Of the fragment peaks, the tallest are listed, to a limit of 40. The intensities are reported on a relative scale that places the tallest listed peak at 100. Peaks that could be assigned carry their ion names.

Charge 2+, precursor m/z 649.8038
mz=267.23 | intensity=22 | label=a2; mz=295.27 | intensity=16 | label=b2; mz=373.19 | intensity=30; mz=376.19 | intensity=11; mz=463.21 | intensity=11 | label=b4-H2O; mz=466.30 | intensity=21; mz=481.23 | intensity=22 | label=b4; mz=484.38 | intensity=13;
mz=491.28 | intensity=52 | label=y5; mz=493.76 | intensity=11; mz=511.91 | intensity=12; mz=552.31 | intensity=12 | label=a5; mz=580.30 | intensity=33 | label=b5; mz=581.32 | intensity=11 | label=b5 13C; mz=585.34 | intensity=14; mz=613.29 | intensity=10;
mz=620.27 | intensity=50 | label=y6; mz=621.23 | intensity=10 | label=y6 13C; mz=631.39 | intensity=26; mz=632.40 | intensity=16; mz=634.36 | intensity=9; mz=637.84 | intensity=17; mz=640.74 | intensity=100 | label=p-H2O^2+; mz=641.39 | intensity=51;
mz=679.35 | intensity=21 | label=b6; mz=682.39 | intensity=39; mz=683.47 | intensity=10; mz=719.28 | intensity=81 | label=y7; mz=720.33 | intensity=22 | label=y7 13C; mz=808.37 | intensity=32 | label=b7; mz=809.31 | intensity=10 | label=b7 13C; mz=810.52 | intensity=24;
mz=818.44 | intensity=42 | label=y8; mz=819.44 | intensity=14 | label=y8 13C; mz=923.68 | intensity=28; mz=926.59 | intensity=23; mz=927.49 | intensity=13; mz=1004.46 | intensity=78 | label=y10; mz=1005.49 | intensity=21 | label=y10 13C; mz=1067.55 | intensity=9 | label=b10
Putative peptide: FFGEVVEGSDGR 99%
Mass error: -0.6 ppm
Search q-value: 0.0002
From protein: Alpha-1,4 glucan phosphorylase (KP509_11G073600, A0A8T2TR40)
Location: 275-286
Organism: Ceratopteris richardii
Measured neutral mass: 1297.593 Da
Residues whose order the peaks leave open: G3-E4, G8-D10, G11-R12

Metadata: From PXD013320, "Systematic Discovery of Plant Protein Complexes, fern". Material from Ceratopteris richardii was analysed. The sample: run type: fraction series; material: frond extract; extract: native extract, size exclusion chromatography. Proteolytic enzyme: trypsin. Measurements were performed with Orbitrap Fusion as the instrument. Fragments were measured at unit resolution, so match them within 0.5 m/z.